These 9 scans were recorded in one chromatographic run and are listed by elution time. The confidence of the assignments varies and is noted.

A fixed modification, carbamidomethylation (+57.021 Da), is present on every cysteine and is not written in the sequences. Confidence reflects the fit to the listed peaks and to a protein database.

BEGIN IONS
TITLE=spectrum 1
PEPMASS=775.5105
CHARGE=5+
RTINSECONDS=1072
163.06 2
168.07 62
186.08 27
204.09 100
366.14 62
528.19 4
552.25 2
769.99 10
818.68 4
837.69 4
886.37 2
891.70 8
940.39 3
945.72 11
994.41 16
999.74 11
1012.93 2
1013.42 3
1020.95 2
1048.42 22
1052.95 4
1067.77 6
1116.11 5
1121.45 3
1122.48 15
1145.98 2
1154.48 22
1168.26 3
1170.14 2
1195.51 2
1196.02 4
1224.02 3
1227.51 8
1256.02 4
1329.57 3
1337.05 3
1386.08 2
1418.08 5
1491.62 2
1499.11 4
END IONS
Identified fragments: nothing assigned
Hits: unassigned
Observed mass: 3872.516 Da

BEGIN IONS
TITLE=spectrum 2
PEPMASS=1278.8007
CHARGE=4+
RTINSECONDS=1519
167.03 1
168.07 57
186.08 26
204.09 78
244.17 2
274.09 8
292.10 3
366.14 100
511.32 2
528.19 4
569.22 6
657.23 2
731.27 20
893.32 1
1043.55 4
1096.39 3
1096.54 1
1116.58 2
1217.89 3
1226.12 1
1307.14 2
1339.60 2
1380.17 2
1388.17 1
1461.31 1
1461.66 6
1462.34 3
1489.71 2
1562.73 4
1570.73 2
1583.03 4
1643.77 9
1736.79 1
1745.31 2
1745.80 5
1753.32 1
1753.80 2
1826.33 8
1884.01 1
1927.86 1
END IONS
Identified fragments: nothing assigned
Hits: unknown
Observed mass: 5111.174 Da

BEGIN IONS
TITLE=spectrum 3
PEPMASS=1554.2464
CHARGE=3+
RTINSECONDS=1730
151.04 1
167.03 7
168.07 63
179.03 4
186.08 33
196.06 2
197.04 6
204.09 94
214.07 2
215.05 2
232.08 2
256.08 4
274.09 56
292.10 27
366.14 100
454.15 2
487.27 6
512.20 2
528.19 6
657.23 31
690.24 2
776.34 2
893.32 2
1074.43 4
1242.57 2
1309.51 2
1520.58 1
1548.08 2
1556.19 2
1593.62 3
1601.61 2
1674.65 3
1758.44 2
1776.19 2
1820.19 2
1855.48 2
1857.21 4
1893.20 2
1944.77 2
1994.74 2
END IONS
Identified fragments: nothing assigned
Hits: no confident match
Observed mass: 4659.717 Da

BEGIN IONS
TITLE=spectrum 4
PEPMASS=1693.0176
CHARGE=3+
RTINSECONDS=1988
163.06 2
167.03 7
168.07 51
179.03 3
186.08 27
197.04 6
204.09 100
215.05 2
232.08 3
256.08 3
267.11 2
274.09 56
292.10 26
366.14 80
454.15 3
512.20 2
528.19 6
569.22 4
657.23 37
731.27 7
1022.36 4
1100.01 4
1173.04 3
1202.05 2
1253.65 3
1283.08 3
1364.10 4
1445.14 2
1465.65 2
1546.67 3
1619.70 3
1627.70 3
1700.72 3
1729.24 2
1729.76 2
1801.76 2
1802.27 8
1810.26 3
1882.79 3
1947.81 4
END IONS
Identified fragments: nothing assigned
Hits: unidentified
Observed mass: 5076.031 Da

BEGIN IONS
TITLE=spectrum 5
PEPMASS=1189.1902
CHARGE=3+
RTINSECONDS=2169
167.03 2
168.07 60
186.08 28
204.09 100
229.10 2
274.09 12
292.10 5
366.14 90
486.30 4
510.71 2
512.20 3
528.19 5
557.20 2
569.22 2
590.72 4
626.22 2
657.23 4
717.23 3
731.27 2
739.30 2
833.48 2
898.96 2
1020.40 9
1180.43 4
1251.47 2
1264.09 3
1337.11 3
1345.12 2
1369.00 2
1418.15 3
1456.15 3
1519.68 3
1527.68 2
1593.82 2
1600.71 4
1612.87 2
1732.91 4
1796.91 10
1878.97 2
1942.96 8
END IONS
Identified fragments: nothing assigned
Hits: not identified
Observed mass: 3564.549 Da

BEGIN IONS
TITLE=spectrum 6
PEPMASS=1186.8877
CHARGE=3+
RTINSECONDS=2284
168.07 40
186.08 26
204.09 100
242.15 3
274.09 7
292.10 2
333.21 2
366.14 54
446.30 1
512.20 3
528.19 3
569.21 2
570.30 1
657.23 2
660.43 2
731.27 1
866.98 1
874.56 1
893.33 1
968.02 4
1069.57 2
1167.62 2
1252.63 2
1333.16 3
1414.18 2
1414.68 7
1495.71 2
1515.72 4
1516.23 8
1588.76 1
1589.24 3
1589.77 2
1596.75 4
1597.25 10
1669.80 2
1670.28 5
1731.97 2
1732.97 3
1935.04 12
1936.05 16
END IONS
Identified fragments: y3+ 333.21; y4+ 446.30; y6+ 660.43; y8+ 874.56; b2+ 242.15; ox HexNAc-2H2O 168.07; ox HexNAc-H2O 186.08; ox HexNAc 204.09; ox HexHexNAc 366.14; ox Hex2HexNAc 528.19; Y1++ 968.02; Y2++ 1069.57; Y0+ 1731.97; Y1+ 1935.04; Y0+ M+1 1732.97; Y1+ M+1 1936.05
Hits:
1) LQLSNGNMTLTLLSVK with an N-glycan of about 1826 Da, composition not settled, taking the precursor as the M+1 isotope peak (confidence 0.90)
Observed mass: 3557.641 Da

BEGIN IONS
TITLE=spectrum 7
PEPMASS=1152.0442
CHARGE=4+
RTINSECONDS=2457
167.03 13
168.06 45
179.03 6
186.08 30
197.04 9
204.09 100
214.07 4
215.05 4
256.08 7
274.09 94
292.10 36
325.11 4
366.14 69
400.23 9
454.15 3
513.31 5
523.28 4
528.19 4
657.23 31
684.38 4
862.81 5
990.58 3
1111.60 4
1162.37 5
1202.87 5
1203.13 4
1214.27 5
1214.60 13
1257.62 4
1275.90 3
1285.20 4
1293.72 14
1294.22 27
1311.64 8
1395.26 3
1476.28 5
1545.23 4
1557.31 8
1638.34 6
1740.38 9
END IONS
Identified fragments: nothing assigned
Hits: no confident match
Observed mass: 4604.148 Da

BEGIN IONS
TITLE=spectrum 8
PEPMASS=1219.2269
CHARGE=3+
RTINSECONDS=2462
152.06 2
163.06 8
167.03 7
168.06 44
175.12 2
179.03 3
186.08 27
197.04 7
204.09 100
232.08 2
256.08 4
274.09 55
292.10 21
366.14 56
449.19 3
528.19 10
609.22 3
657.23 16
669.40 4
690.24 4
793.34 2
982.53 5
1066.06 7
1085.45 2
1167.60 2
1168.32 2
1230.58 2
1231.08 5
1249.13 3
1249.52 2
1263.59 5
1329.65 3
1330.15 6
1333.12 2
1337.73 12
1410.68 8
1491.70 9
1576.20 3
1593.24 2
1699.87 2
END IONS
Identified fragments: nothing assigned
Hits: no confident match
Observed mass: 3654.659 Da

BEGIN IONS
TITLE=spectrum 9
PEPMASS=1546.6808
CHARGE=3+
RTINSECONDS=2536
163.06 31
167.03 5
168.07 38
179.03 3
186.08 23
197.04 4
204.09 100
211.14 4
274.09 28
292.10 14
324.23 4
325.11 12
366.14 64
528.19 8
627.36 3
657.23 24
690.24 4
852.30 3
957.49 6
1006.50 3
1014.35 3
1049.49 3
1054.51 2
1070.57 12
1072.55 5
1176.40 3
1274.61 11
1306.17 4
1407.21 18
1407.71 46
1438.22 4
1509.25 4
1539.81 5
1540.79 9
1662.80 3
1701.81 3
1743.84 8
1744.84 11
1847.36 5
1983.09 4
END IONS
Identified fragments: nothing assigned
Hits: no reliable match
Observed mass: 4637.021 Da

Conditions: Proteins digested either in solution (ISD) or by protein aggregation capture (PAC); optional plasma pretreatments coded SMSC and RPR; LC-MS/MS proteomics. Protease for the digest: trypsin. Fragmentation was done with HCD.